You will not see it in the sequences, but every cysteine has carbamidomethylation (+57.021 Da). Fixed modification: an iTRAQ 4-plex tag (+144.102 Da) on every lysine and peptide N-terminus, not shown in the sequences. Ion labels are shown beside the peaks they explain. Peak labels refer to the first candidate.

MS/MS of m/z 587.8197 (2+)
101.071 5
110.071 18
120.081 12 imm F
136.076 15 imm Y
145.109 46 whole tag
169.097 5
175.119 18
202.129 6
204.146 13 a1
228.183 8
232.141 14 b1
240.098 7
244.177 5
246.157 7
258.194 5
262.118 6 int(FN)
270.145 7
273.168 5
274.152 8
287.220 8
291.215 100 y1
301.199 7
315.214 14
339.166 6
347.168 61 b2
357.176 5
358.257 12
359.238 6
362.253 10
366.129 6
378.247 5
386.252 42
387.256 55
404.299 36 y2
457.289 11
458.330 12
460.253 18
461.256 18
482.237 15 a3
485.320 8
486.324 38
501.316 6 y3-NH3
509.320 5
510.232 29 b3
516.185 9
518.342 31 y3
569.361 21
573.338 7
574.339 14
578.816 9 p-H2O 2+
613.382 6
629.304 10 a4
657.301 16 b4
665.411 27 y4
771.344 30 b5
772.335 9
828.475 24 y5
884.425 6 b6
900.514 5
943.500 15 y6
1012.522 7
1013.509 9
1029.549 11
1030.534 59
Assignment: SDYFNIK (firm, 99%)
Elemental formula: C49[13C]6H83N11[15N]2O15; Calculated mass: 1173.6274 Da; Error: -2.1 ppm; Bonds covered: 6 of 6; Protein match: Sperm equatorial segment protein 1 (Spesp1, Q9D5A0); Position in protein: 344-350; Protein's organism: Mus musculus; Precursor neutral mass: 1173.625 Da; Residues the ladder does not order: none

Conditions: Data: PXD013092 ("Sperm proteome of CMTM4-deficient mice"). The material is from Mus musculus. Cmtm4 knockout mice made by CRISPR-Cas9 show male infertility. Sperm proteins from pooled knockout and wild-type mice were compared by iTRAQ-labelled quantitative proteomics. Recorded for this sample: material: sperm; itraq mix: Cmtm4 knockout and wild type. Protease used: trypsin. The experiment used Q Exactive as its mass spectrometer.